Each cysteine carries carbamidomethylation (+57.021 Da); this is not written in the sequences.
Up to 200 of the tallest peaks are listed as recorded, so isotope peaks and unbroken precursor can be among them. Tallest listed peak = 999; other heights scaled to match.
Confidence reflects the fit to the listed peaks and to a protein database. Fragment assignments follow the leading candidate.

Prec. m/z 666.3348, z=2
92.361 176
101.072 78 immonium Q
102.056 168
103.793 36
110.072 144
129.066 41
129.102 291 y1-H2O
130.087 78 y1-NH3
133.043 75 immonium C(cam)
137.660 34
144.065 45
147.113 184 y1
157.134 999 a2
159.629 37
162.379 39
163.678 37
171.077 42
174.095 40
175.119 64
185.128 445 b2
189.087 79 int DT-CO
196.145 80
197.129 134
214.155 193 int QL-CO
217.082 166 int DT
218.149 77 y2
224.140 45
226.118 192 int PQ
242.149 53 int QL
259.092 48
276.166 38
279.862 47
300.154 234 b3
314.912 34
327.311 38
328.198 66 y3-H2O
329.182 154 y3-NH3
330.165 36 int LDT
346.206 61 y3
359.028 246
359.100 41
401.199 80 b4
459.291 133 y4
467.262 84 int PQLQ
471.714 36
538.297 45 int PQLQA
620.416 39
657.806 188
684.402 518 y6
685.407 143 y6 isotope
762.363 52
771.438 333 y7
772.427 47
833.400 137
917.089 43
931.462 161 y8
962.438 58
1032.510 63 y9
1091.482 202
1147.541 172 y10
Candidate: ALDTCSPQLQAK - confident, 99%
Error: -0.0 ppm; Explained intensity: 68%; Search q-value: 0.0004; Source protein: carbonyl reductase (NADPH) (DHCA, B5X438); Location: 145-156; Taxon: Salmo salar; Observed mass: 1330.655 Da; Residues whose order the peaks leave open: A1-L2, P7-Q8

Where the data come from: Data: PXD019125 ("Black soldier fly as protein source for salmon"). In terms of species, the sample is from Salmo salar. Sample details: material: skin mucus; time: 7 weeks of feeding. Protein cleavage by trypsin. Fragmentation by HCD; spectra measured on Q Exactive.